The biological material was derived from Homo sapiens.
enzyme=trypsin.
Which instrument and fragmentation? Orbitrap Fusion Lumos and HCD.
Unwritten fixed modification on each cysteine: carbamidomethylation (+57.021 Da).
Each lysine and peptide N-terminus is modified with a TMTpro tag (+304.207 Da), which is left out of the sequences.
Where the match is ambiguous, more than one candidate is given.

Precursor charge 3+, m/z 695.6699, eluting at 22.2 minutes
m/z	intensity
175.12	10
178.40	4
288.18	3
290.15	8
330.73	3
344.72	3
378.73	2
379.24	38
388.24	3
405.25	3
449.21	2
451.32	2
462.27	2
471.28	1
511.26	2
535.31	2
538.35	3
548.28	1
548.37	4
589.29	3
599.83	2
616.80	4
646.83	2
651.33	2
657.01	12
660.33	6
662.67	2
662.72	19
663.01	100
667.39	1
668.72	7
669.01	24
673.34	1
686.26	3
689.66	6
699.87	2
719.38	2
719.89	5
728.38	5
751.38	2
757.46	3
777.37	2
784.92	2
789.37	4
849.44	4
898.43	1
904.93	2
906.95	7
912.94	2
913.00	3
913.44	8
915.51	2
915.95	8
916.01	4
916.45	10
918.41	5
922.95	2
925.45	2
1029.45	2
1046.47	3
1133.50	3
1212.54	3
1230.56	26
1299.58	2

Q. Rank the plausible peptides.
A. RNLS(ph)PSQEEAGLEDGV - 90%

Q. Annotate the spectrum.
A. 663.01 (prec-H3PO4+++); 379.24 (b4-H3PO4++); 1230.56 (y12); 906.95 (b14-H3PO4++); 689.66 (prec-H2O+++); 660.33 (y7); 918.41 (y9); 728.38 (b11-H3PO4++); 849.44 (b13-H3PO4++); 789.37 (y8); 1046.47 (y10); 589.29 (y6); 757.46 (b4-H3PO4); 1133.50 (y11); 288.18 (b2++); 1212.54 (y12-H2O); 344.72 (b3++); 599.83 (b8-H3PO4++); 777.37 (b11++); 699.87 (b10-H3PO4++); 1299.58 (y13-H3PO4); 535.31 (b7-H3PO4++); 784.92 (b12-H3PO4++); 1029.45 (y10-NH3); 511.26 (b6-H2O++); 471.28 (b6-H3PO4++); 898.43 (b13++)

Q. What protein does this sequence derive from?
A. Poly(A)-specific ribonuclease PARN (PARN, O95453), residues 567 to 582.

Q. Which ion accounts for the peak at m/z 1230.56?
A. m/z 1230.56 is assigned as y12, that is, the last 12 residues (PSQEEAGLEDGV), charge 1+.

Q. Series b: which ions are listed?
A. b2, b3, b11 and b13.

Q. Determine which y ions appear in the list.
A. y6, y7, y8, y9, y10, y11 and y12.